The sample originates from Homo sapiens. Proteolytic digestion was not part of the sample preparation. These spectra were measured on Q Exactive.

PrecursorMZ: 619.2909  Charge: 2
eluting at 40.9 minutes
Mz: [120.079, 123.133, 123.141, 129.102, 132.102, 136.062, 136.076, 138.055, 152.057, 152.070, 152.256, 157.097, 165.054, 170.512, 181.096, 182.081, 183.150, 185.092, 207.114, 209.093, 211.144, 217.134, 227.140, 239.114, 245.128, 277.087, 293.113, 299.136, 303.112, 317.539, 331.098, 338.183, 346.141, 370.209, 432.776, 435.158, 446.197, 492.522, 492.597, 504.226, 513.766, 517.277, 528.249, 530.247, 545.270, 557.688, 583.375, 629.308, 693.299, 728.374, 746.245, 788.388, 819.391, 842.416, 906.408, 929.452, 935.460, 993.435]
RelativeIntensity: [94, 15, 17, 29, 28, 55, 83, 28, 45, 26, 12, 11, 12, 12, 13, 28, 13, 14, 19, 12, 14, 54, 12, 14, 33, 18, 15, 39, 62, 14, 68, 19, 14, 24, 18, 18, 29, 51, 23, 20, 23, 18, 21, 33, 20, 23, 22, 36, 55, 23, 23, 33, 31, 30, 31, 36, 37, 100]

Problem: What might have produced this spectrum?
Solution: FPSNVYQVHM(ox) 99%

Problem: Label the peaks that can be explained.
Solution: immonium F = 120.079; immonium Y = 136.076; a2 = 217.134; y2-CH4SO = 239.114; b2 = 245.128; internal PSN = 299.136; y2 = 303.112; y3-CH4SO = 338.183; b4 = 446.197; a5 = 517.277; b5-NH3 = 528.249; y4 = 530.247; b5 = 545.270; y5 = 693.299; y6-CH4SO = 728.374; y7-CH4SO = 842.416; y7 = 906.408; b8 = 935.460; y8 = 993.435

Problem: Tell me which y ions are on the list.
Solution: y2, y4, y5, y7 and y8.

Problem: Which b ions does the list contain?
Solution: b2, b4, b5 and b8.

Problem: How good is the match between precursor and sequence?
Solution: Expected m/z 619.2871; deviation +6.1 ppm.

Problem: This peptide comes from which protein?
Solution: Activity-dependent neuroprotector homeobox protein 2 (ADNP2, Q6IQ32), residues 703 to 712.